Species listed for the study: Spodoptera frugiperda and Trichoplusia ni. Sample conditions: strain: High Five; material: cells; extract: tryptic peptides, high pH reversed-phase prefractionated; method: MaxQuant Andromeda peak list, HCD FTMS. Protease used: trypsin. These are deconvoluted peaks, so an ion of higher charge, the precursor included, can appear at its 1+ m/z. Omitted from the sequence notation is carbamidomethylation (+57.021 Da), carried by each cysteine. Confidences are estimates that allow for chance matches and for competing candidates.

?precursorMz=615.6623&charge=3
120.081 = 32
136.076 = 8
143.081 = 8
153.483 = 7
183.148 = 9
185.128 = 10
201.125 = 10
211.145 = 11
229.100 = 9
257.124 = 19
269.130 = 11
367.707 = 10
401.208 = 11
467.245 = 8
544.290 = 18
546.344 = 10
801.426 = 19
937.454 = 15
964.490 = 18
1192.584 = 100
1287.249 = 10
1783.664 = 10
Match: AANLLAVPMYGSLPHYK
Certainty: probable
Monoisotopic mass: 1843.9655 Da
Error: -0.2 ppm
From protein: RNA helicase (LOC113505071, A0A7E5WRY1)
Location: 322-338
Organism: Trichoplusia ni
Residues whose order the peaks leave open: L4-V7, P8-M9, G11-L13, P14-K17
Annotation: 136.08 imm. Y | 143.08 b2 | 183.15 internal-LP-CO | 185.13 internal-LA | 201.13 internal-SL | 211.15 internal-LP | 229.10 internal-PM | 257.12 b3 | 544.29 y4 | 801.43 y7 | 964.49 y8 | 1192.58 y10